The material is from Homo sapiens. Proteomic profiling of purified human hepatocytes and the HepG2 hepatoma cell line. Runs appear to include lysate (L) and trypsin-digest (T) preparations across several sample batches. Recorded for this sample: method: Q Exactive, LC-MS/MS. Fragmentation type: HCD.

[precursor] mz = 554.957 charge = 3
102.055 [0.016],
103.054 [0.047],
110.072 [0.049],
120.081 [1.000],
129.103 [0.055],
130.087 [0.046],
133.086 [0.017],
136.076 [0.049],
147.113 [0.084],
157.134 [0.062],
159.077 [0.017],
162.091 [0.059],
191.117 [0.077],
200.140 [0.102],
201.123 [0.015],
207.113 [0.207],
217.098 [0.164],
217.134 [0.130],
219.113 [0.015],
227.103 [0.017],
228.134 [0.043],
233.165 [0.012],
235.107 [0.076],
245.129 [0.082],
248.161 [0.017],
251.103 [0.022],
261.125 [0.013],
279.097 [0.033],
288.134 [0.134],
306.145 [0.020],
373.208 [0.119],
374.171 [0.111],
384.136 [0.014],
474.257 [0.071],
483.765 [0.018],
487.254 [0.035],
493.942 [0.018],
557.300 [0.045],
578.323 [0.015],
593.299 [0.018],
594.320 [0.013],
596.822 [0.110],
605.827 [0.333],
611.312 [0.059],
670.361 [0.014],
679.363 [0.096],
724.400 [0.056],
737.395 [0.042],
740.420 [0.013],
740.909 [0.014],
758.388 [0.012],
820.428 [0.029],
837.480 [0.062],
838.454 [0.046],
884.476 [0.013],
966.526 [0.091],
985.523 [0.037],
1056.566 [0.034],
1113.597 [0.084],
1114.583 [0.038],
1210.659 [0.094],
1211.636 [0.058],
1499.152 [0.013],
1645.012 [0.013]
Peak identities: 147.113 is y1, 373.208 is y3, 474.257 is y4, 611.312 is y5, 724.400 is y6, 837.480 is y7, 966.526 is y8, 483.765 is y8^2, 1113.597 is y9, 557.300 is y9^2, 1210.659 is y10, 605.827 is y10^2, 679.363 is y11^2, 758.388 is y13^2, 235.107 is b2, 306.145 is b3, 129.103 is y1-H2O, 130.087 is y1-NH3, 593.299 is y5-H2O, 596.822 is y10-H2O^2, 670.361 is y11-H2O^2, 217.098 is b2-H2O, 288.134 is b3-H2O, 207.113 is a2, 159.077 is internal-SA, 191.117 is internal-AF-CO, 217.134 is internal-FP-CO, 219.113 is internal-AF, 227.103 is internal-PE, 245.129 is internal-FP, 374.171 is internal-PFE, 487.254 is internal-PFEL, 737.395 is internal-PFELLH, 102.055 is immonium E, 110.072 is immonium H, 120.081 is immonium F
Best hit: FSAFPFELLHTPEK [0.99]
Mods: none
Formula: C81H115N17O21
Theoretical neutral mass: 1661.8453 Da
Precursor neutral mass: 1661.849 Da
Residues whose order the peaks leave open: P12-E13